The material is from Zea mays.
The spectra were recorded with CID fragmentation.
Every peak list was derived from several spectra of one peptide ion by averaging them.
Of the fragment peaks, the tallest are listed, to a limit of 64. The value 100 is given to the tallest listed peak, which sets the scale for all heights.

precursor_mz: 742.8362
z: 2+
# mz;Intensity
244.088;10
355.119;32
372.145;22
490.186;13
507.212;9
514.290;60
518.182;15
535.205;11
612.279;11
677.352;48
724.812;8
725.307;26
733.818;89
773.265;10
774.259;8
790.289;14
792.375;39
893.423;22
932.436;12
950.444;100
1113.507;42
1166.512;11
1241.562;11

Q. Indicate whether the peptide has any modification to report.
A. No, nothing to report.

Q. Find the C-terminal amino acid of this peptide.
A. Arginine, written R.

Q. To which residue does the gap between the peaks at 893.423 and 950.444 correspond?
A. The peaks are 57.021 apart, matching glycine (G) with residue mass 57.021.

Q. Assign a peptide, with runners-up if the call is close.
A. QDQYGTDYPLER
Est. probability: 0.99
Competing matches: n/a

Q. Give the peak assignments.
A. 514.290 = y4, 677.352 = y5, 792.375 = y6, 893.423 = y7, 950.444 = y8, 1113.507 = y9, 1241.562 = y10, 244.088 = b2, 372.145 = b3, 535.205 = b4, 932.436 = y8-H2O, 612.279 = y10-H2O²⁺, 355.119 = b3-NH3, 518.182 = b4-NH3, 790.289 = b7-H2O, 507.212 = a4, 733.818 = parent-H2O²⁺